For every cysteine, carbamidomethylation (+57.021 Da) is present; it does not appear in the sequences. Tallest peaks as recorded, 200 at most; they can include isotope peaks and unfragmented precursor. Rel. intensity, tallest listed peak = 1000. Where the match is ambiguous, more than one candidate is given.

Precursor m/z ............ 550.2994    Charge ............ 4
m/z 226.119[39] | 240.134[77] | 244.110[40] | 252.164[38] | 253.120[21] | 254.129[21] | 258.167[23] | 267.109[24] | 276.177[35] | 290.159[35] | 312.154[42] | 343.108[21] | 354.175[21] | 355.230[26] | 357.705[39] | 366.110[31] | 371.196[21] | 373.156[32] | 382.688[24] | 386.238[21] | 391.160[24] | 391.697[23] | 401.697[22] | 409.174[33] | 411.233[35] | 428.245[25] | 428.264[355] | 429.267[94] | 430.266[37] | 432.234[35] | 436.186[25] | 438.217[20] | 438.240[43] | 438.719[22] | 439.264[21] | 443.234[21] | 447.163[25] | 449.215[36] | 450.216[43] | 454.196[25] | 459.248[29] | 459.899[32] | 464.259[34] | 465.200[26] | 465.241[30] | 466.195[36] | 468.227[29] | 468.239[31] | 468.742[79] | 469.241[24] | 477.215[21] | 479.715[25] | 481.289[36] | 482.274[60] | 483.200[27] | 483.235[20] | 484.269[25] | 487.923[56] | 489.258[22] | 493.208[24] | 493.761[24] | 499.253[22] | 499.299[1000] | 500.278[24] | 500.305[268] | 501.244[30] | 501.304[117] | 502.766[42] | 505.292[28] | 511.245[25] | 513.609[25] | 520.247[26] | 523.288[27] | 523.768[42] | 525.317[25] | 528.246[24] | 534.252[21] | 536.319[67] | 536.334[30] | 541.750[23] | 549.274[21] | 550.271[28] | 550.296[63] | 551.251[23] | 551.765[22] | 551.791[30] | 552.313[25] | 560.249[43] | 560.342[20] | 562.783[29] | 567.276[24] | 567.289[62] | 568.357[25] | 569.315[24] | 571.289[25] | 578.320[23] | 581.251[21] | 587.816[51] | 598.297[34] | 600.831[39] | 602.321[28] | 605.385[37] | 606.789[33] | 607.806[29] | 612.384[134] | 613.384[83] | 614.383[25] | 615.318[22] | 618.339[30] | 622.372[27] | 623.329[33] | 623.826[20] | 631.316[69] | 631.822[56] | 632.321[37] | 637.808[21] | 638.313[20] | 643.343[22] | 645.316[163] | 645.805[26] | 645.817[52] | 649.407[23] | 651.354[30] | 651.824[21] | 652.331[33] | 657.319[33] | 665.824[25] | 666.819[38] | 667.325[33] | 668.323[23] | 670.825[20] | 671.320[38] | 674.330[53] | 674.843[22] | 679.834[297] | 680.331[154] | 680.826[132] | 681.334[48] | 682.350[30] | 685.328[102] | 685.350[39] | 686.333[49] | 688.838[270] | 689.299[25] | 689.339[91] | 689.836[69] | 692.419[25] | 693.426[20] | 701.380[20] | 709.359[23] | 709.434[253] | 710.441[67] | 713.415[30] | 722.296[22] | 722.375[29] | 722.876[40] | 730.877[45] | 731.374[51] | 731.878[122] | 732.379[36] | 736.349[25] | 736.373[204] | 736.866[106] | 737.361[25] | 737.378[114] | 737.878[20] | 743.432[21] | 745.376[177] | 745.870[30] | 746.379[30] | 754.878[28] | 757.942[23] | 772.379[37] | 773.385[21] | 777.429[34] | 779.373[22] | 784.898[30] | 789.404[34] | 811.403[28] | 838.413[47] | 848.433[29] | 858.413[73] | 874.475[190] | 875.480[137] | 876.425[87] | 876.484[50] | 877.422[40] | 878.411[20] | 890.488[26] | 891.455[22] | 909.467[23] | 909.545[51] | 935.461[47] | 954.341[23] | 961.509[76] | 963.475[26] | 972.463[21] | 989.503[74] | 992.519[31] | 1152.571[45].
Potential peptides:
  GWEKPSPIQEHSIPIALT[Dehydrated]GR - 85%
Modifications: dehydration on T18 | Elemental formula: C100H156N28O28 | Calculated monoisotopic mass: 2197.1644 Da | Precursor error: +1.9 ppm | Share of listed intensity explained: 47% | Bond coverage: 13 of 19 | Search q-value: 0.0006 | Precursor neutral mass: 2197.168 Da | Order taken from the database: G1-W2, I8-E10, L17-R20
Fragment ions: y(4) = 428.26, y(5) = 499.30, y(6) = 612.38, y(7) = 709.43, y(9) = 909.55, y(14)+++ = 505.29, b(2) = 244.11, b(3) = 373.16, b(4) = 501.24, b(5) = 598.30, b(6) = 685.33, b(7)++ = 391.70, b(10) = 1152.57, b(11)++ = 645.32, b(12)++ = 688.84, b(13)++ = 745.38, b(15)+++ = 567.29, y(4)-NH3 = 411.23, y(5)-H2O = 481.29, y(5)-NH3 = 482.27, y(7)-NH3 = 692.42, y(12)-H2O++ = 643.34, b(4)-H2O = 483.24, b(7)-H2O++ = 382.69, b(12)-H2O++ = 679.83, b(13)-H2O++ = 736.37, b(14)-H2O++ = 784.90, precursor++++ = 550.30, internal EH = 267.11, internal IQE = 371.20, internal PSPIQ = 523.29, internal PSPIQE = 652.33, y(4) iso1 = 429.27, y(4) iso2 = 430.27, y(5) iso1 = 500.31, y(5) iso2 = 501.30, y(6) iso1 = 613.38, y(6) iso2 = 614.38, b(11)++ iso1 = 645.82, b(12)-H2O++ iso1 = 680.33, b(6) iso1 = 686.33, b(12)++ iso1 = 689.34, b(12)++ iso2 = 689.84, y(7)-NH3 iso1 = 693.43, y(7) iso1 = 710.44, b(13)++ iso1 = 745.87

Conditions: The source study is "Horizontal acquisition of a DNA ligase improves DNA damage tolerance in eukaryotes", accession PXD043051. The specimen is from Adineta vaga. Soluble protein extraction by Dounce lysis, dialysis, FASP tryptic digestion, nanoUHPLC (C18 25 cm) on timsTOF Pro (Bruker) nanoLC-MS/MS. Recorded for this sample: material: whole animal soluble protein extract. The peptides result from digestion with trypsin. Instrument of acquisition: timsTOF Pro.